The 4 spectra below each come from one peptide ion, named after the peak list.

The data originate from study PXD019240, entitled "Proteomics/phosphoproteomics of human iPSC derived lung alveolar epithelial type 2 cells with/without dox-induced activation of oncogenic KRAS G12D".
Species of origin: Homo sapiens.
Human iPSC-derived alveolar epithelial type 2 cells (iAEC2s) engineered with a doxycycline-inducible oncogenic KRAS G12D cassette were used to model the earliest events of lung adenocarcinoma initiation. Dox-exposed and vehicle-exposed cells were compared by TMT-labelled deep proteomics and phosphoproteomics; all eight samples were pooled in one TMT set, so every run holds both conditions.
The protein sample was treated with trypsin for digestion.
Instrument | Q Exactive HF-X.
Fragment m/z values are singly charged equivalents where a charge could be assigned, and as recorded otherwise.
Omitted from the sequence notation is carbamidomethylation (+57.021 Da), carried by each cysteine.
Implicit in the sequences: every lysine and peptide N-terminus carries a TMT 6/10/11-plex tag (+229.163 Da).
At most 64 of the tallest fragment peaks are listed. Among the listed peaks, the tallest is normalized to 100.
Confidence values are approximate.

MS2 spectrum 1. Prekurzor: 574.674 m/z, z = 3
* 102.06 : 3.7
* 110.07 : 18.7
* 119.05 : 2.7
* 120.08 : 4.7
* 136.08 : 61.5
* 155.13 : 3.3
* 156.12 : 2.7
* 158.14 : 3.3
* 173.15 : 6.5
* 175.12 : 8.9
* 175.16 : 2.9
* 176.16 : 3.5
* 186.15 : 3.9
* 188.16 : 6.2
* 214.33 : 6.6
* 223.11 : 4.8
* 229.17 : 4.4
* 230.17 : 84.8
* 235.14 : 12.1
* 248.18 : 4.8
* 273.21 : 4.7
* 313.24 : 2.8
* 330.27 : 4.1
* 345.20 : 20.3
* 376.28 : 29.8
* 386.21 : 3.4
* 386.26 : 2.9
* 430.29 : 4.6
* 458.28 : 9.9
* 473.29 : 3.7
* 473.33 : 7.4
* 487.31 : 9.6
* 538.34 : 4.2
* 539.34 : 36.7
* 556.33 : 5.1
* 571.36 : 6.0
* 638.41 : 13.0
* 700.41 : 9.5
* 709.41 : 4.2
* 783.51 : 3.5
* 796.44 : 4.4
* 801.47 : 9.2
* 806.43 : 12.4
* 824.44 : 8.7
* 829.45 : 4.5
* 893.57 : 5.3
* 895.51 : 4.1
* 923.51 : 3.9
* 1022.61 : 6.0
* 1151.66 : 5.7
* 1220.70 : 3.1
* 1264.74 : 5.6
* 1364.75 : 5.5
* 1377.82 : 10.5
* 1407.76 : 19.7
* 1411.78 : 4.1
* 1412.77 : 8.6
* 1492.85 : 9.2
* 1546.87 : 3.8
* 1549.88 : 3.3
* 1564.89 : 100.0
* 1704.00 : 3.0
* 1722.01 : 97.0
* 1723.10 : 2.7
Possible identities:
#1 DLLEECKK (0.99)
Peak assignments:
* 102.06 : 3.7 [imm. E]
* 110.07 : 18.7 [none]
* 119.05 : 2.7 [none]
* 120.08 : 4.7 [none]
* 136.08 : 61.5 [none]
* 155.13 : 3.3 [none]
* 156.12 : 2.7 [none]
* 158.14 : 3.3 [none]
* 173.15 : 6.5 [none]
* 175.12 : 8.9 [none]
* 175.16 : 2.9 [none]
* 176.16 : 3.5 [none]
* 186.15 : 3.9 [none]
* 188.16 : 6.2 [none]
* 214.33 : 6.6 [none]
* 223.11 : 4.8 [none]
* 229.17 : 4.4 [none]
* 230.17 : 84.8 [whole tag]
* 235.14 : 12.1 [none]
* 248.18 : 4.8 [none]
* 273.21 : 4.7 [none]
* 313.24 : 2.8 [none]
* 330.27 : 4.1 [none]
* 345.20 : 20.3 [b1+]
* 376.28 : 29.8 [y1+]
* 386.21 : 3.4 [none]
* 386.26 : 2.9 [none]
* 430.29 : 4.6 [a2+]
* 458.28 : 9.9 [b2+]
* 473.29 : 3.7 [none]
* 473.33 : 7.4 [none]
* 487.31 : 9.6 [none]
* 538.34 : 4.2 [none]
* 539.34 : 36.7 [none]
* 556.33 : 5.1 [none]
* 571.36 : 6.0 [b3+]
* 638.41 : 13.0 [none]
* 700.41 : 9.5 [b4+]
* 709.41 : 4.2 [none]
* 783.51 : 3.5 [none]
* 796.44 : 4.4 [none]
* 801.47 : 9.2 [none]
* 806.43 : 12.4 [none]
* 824.44 : 8.7 [none]
* 829.45 : 4.5 [b5+]
* 893.57 : 5.3 [y3+]
* 895.51 : 4.1 [none]
* 923.51 : 3.9 [none]
* 1022.61 : 6.0 [y4+]
* 1151.66 : 5.7 [y5+]
* 1220.70 : 3.1 [none]
* 1264.74 : 5.6 [y6+]
* 1364.75 : 5.5 [none]
* 1377.82 : 10.5 [y7+]
* 1407.76 : 19.7 [none]
* 1411.78 : 4.1 [none]
* 1412.77 : 8.6 [none]
* 1492.85 : 9.2 [none]
* 1546.87 : 3.8 [none]
* 1549.88 : 3.3 [none]
* 1564.89 : 100.0 [none]
* 1704.00 : 3.0 [none]
* 1722.01 : 97.0 [precursor+]
* 1723.10 : 2.7 [none]

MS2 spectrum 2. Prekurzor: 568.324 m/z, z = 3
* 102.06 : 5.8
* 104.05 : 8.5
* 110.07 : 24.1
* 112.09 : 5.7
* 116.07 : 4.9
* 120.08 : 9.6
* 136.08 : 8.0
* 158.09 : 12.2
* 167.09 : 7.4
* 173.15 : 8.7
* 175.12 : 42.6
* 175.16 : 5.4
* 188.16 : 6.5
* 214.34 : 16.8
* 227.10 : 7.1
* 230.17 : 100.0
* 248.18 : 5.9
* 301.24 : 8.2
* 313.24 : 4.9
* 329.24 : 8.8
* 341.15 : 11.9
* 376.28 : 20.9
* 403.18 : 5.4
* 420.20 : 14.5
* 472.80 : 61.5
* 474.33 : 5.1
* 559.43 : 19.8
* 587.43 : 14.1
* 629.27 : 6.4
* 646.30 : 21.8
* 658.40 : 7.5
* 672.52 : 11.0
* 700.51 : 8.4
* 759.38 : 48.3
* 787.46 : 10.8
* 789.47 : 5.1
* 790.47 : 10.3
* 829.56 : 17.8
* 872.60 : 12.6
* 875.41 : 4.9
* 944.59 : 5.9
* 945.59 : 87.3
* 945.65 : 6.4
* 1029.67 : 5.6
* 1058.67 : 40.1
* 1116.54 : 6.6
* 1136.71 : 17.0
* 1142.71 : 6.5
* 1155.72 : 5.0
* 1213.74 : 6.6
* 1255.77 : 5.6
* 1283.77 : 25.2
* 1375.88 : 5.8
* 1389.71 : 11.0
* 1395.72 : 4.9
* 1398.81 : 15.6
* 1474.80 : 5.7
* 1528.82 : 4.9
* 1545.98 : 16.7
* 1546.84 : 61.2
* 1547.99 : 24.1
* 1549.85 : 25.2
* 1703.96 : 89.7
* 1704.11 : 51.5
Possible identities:
#1 KLEDLPENMR (0.99)
Peak assignments:
* 102.06 : 5.8 [imm. E]
* 104.05 : 8.5 [imm. M]
* 110.07 : 24.1 [none]
* 112.09 : 5.7 [imm. R-NH3]
* 116.07 : 4.9 [none]
* 120.08 : 9.6 [none]
* 136.08 : 8.0 [none]
* 158.09 : 12.2 [y1-NH3+]
* 167.09 : 7.4 [none]
* 173.15 : 8.7 [none]
* 175.12 : 42.6 [y1+]
* 175.16 : 5.4 [none]
* 188.16 : 6.5 [none]
* 214.34 : 16.8 [none]
* 227.10 : 7.1 [none]
* 230.17 : 100.0 [whole tag]
* 248.18 : 5.9 [none]
* 301.24 : 8.2 [none]
* 313.24 : 4.9 [none]
* 329.24 : 8.8 [none]
* 341.15 : 11.9 [internal PEN]
* 376.28 : 20.9 [none]
* 403.18 : 5.4 [y3-NH3+]
* 420.20 : 14.5 [y3+]
* 472.80 : 61.5 [b4++]
* 474.33 : 5.1 [none]
* 559.43 : 19.8 [a1+]
* 587.43 : 14.1 [b1+]
* 629.27 : 6.4 [y5-NH3+]
* 646.30 : 21.8 [y5+]
* 658.40 : 7.5 [none]
* 672.52 : 11.0 [a2+]
* 700.51 : 8.4 [b2+]
* 759.38 : 48.3 [y6+]
* 787.46 : 10.8 [none]
* 789.47 : 5.1 [none]
* 790.47 : 10.3 [none]
* 829.56 : 17.8 [b3+]
* 872.60 : 12.6 [none]
* 875.41 : 4.9 [none]
* 944.59 : 5.9 [b4+]
* 945.59 : 87.3 [none]
* 945.65 : 6.4 [none]
* 1029.67 : 5.6 [none]
* 1058.67 : 40.1 [none]
* 1116.54 : 6.6 [y9+]
* 1136.71 : 17.0 [b6-H2O+]
* 1142.71 : 6.5 [none]
* 1155.72 : 5.0 [none]
* 1213.74 : 6.6 [none]
* 1255.77 : 5.6 [a7+]
* 1283.77 : 25.2 [b7+]
* 1375.88 : 5.8 [none]
* 1389.71 : 11.0 [none]
* 1395.72 : 4.9 [none]
* 1398.81 : 15.6 [none]
* 1474.80 : 5.7 [none]
* 1528.82 : 4.9 [none]
* 1545.98 : 16.7 [none]
* 1546.84 : 61.2 [none]
* 1547.99 : 24.1 [none]
* 1549.85 : 25.2 [none]
* 1703.96 : 89.7 [none]
* 1704.11 : 51.5 [none]

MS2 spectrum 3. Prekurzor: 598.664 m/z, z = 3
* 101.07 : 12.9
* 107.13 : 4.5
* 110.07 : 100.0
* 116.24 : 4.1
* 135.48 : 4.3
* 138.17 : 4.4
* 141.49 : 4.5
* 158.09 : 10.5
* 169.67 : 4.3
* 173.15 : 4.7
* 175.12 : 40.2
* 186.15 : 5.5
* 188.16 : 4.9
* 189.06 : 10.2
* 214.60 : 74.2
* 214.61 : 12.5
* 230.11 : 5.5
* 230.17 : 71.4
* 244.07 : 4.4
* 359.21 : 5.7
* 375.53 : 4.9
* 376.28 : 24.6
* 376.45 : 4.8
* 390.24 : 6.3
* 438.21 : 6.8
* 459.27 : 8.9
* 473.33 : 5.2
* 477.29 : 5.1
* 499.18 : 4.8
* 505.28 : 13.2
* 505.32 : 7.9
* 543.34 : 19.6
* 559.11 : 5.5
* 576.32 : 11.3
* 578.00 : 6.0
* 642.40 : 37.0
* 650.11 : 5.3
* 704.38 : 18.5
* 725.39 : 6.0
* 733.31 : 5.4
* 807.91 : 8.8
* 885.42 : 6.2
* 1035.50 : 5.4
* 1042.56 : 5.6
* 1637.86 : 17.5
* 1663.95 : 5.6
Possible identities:
#1 EIAVHIGDRDNAVR (0.99)
Peak assignments:
* 101.07 : 12.9 [none]
* 107.13 : 4.5 [none]
* 110.07 : 100.0 [imm. H]
* 116.24 : 4.1 [none]
* 135.48 : 4.3 [none]
* 138.17 : 4.4 [none]
* 141.49 : 4.5 [none]
* 158.09 : 10.5 [y1-NH3+]
* 169.67 : 4.3 [none]
* 173.15 : 4.7 [none]
* 175.12 : 40.2 [y1+]
* 186.15 : 5.5 [none]
* 188.16 : 4.9 [none]
* 189.06 : 10.2 [none]
* 214.60 : 74.2 [none]
* 214.61 : 12.5 [none]
* 230.11 : 5.5 [none]
* 230.17 : 71.4 [whole tag]
* 244.07 : 4.4 [none]
* 359.21 : 5.7 [b1+]
* 375.53 : 4.9 [none]
* 376.28 : 24.6 [none]
* 376.45 : 4.8 [none]
* 390.24 : 6.3 [b5++]
* 438.21 : 6.8 [none]
* 459.27 : 8.9 [y4+]
* 473.33 : 5.2 [none]
* 477.29 : 5.1 [none]
* 499.18 : 4.8 [none]
* 505.28 : 13.2 [none]
* 505.32 : 7.9 [none]
* 543.34 : 19.6 [b3+]
* 559.11 : 5.5 [none]
* 576.32 : 11.3 [none]
* 578.00 : 6.0 [none]
* 642.40 : 37.0 [b4+]
* 650.11 : 5.3 [none]
* 704.38 : 18.5 [none]
* 725.39 : 6.0 [b11++]
* 733.31 : 5.4 [none]
* 807.91 : 8.8 [none]
* 885.42 : 6.2 [y8-NH3+]
* 1035.50 : 5.4 [none]
* 1042.56 : 5.6 [none]
* 1637.86 : 17.5 [none]
* 1663.95 : 5.6 [none]

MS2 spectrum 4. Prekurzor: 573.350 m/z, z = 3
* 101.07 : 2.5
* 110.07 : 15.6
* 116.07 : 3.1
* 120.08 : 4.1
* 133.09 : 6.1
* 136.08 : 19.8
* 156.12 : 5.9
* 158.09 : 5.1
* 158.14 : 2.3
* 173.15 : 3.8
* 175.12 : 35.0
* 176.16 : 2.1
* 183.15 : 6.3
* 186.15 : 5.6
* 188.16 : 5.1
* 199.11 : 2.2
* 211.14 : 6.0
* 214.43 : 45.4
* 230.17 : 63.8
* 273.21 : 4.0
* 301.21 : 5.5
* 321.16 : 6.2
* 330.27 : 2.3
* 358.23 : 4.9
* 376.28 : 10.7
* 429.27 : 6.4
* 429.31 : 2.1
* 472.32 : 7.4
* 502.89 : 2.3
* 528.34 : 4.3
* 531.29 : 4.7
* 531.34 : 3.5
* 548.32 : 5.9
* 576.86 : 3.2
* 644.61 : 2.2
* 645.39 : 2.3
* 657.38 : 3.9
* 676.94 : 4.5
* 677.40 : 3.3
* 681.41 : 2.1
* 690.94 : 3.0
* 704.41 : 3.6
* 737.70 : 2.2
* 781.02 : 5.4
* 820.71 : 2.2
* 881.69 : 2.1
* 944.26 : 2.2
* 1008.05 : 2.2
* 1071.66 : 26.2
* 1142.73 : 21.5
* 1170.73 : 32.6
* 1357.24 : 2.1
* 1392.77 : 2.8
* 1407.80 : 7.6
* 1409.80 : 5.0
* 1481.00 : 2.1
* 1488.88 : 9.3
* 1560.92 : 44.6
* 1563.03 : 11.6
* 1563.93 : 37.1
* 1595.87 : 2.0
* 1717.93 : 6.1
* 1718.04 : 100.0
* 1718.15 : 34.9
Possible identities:
#1 AGAVEKGVPLYR (0.99)
Peak assignments:
* 101.07 : 2.5 [none]
* 110.07 : 15.6 [none]
* 116.07 : 3.1 [none]
* 120.08 : 4.1 [none]
* 133.09 : 6.1 [none]
* 136.08 : 19.8 [imm. Y]
* 156.12 : 5.9 [none]
* 158.09 : 5.1 [y1-NH3+]
* 158.14 : 2.3 [none]
* 173.15 : 3.8 [none]
* 175.12 : 35.0 [y1+]
* 176.16 : 2.1 [none]
* 183.15 : 6.3 [none]
* 186.15 : 5.6 [none]
* 188.16 : 5.1 [none]
* 199.11 : 2.2 [none]
* 211.14 : 6.0 [none]
* 214.43 : 45.4 [none]
* 230.17 : 63.8 [whole tag]
* 273.21 : 4.0 [a1+]
* 301.21 : 5.5 [b1+]
* 321.16 : 6.2 [y2-NH3+]
* 330.27 : 2.3 [none]
* 358.23 : 4.9 [b2+]
* 376.28 : 10.7 [none]
* 429.27 : 6.4 [b3+]
* 429.31 : 2.1 [none]
* 472.32 : 7.4 [none]
* 502.89 : 2.3 [none]
* 528.34 : 4.3 [b4+]
* 531.29 : 4.7 [y4-NH3+]
* 531.34 : 3.5 [y7++]
* 548.32 : 5.9 [y4+]
* 576.86 : 3.2 [b8-H2O++]
* 644.61 : 2.2 [none]
* 645.39 : 2.3 [y9++]
* 657.38 : 3.9 [b5+]
* 676.94 : 4.5 [none]
* 677.40 : 3.3 [none]
* 681.41 : 2.1 [none]
* 690.94 : 3.0 [b10++]
* 704.41 : 3.6 [y6+]
* 737.70 : 2.2 [none]
* 781.02 : 5.4 [none]
* 820.71 : 2.2 [none]
* 881.69 : 2.1 [none]
* 944.26 : 2.2 [none]
* 1008.05 : 2.2 [none]
* 1071.66 : 26.2 [b7+]
* 1142.73 : 21.5 [a8+]
* 1170.73 : 32.6 [b8+]
* 1357.24 : 2.1 [none]
* 1392.77 : 2.8 [none]
* 1407.80 : 7.6 [none]
* 1409.80 : 5.0 [none]
* 1481.00 : 2.1 [none]
* 1488.88 : 9.3 [none]
* 1560.92 : 44.6 [none]
* 1563.03 : 11.6 [none]
* 1563.93 : 37.1 [none]
* 1595.87 : 2.0 [none]
* 1717.93 : 6.1 [none]
* 1718.04 : 100.0 [precursor+]
* 1718.15 : 34.9 [none]